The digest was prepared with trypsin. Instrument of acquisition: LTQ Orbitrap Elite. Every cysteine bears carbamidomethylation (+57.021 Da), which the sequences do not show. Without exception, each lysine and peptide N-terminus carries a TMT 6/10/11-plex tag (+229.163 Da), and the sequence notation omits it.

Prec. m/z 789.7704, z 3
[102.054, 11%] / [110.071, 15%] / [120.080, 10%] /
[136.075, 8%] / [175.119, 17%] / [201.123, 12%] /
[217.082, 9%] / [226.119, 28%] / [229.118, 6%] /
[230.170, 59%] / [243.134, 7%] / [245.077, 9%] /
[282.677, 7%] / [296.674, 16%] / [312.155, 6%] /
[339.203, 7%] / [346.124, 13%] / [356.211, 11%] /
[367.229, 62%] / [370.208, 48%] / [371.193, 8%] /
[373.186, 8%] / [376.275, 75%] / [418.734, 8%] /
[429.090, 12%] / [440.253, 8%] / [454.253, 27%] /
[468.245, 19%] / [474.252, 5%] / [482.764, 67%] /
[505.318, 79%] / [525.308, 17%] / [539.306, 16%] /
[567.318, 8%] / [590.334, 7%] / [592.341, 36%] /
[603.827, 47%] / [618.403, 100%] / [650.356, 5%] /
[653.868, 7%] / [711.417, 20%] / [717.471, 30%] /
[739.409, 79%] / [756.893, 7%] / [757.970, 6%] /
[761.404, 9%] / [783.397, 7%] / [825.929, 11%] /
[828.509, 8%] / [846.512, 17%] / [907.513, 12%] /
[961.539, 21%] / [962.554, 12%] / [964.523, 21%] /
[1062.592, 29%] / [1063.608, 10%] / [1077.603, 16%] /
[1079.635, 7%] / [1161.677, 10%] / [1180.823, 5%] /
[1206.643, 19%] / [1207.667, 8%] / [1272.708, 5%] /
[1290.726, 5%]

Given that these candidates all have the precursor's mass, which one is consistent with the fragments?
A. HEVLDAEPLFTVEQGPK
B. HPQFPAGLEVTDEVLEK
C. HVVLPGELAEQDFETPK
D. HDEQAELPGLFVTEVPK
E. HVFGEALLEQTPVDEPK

B, namely HPQFPAGLEVTDEVLEK.

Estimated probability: 0.99
Ions assigned: 376.275 is y1; 505.318 is y2; 618.403 is y3; 717.471 is y4; 846.512 is y5; 961.539 is y6; 1062.592 is y7; 367.229 is b1; 592.341 is b3; 296.674 is b3^2; 739.409 is b4; 370.208 is b4^2; 418.734 is b5^2; 454.253 is b6^2; 964.523 is b7; 482.764 is b7^2; 1077.603 is b8; 539.306 is b8^2; 1206.643 is b9; 603.827 is b9^2; 761.404 is b12^2; 828.509 is y5-H2O; 474.252 is b7-NH3^2; 711.417 is a4; 201.123 is internal VT; 217.082 is internal TD; 226.119 is internal PQ; 229.118 is internal EV; 243.134 is internal LE; 245.077 is internal DE; 339.203 is internal PAGL; 346.124 is internal TDE; 371.193 is internal AGLE; 373.186 is internal PQF; 468.245 is internal PAGLE; 567.318 is internal PAGLEV; 102.054 is immonium E; 110.071 is immonium H; 120.080 is immonium F; 230.170 is intact tag